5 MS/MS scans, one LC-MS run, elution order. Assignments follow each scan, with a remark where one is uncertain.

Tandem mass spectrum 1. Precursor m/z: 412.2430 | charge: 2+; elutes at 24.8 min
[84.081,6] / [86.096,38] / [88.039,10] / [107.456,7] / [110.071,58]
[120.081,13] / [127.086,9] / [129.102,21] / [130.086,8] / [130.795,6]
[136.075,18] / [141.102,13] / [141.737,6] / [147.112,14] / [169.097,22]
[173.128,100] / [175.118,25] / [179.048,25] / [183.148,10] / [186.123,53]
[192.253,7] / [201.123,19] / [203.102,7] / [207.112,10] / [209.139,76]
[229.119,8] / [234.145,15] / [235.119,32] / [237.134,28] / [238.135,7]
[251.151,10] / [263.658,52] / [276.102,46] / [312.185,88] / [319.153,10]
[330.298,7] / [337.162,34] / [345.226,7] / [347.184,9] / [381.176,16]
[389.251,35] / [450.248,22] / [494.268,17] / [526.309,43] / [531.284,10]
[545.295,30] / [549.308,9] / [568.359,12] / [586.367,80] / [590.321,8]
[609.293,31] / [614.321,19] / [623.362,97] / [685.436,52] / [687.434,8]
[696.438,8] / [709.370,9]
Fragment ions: -
Ranked matches: no reliable match

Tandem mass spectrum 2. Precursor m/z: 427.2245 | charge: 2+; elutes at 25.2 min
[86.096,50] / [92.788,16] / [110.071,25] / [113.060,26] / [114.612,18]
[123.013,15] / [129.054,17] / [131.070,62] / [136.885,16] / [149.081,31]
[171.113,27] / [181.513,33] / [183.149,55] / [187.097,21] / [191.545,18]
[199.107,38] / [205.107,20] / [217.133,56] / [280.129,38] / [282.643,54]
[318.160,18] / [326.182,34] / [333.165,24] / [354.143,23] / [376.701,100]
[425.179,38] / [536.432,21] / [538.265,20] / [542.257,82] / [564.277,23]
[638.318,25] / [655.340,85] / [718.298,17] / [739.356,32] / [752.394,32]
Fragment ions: -
Ranked matches: unidentified

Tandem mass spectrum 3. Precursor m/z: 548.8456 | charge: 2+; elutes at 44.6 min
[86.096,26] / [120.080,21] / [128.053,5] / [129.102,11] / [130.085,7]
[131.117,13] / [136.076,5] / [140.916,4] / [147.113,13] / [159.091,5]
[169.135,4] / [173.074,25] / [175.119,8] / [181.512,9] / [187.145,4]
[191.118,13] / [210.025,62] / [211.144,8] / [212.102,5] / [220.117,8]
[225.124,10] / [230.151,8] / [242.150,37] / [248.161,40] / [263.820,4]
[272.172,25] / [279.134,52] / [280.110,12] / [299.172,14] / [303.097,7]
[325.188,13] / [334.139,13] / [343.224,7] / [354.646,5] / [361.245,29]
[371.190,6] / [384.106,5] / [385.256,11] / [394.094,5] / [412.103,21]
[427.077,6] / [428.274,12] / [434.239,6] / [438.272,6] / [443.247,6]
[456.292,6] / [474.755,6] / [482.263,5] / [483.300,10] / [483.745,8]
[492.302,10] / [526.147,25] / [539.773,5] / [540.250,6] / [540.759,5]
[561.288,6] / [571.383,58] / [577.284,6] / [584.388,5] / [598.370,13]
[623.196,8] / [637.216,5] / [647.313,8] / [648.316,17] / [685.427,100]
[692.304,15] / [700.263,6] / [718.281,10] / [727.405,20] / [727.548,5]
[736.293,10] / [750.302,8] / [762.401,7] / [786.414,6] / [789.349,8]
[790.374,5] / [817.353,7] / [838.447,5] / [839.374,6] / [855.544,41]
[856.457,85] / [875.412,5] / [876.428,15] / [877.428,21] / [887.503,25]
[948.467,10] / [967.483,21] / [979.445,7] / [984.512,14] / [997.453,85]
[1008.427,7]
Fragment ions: -
Ranked matches: unknown
Seems to contain ions of: IQEENVIPR (2+), giving 175.119: y1; 242.150: b2; 272.172: y2; 371.190: b3; 385.256: y3; 598.370: y5; 727.405: y6; 856.457: y7; 984.512: y8

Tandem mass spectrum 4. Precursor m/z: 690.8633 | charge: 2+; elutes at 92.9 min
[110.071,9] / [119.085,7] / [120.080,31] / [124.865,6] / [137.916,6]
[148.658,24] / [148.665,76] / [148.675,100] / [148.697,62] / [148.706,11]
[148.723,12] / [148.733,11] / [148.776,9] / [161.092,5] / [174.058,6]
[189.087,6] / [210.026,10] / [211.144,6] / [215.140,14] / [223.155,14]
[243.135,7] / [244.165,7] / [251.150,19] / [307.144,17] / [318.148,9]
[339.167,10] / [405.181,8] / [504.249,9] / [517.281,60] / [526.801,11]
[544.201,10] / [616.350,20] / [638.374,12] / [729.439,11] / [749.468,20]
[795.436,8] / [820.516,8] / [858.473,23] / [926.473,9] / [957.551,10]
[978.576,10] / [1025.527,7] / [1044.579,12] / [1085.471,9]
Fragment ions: -
Ranked matches: none found

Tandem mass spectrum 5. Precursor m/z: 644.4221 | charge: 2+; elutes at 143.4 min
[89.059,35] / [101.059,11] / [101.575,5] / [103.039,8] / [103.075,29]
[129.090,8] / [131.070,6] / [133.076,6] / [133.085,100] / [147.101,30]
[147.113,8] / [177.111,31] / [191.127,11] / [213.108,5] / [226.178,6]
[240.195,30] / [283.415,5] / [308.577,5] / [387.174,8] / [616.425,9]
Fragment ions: -
Ranked matches: unknown

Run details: Taxonomy: Homo sapiens. Recorded for this sample: strain: HEK293T; material: cells; genotype: overexpression of FLAG-tagged LARS; extract: anti-FLAG affinity purification, in-gel digest of LARS band. enzyme=trypsin. Data acquired on Orbitrap Eclipse.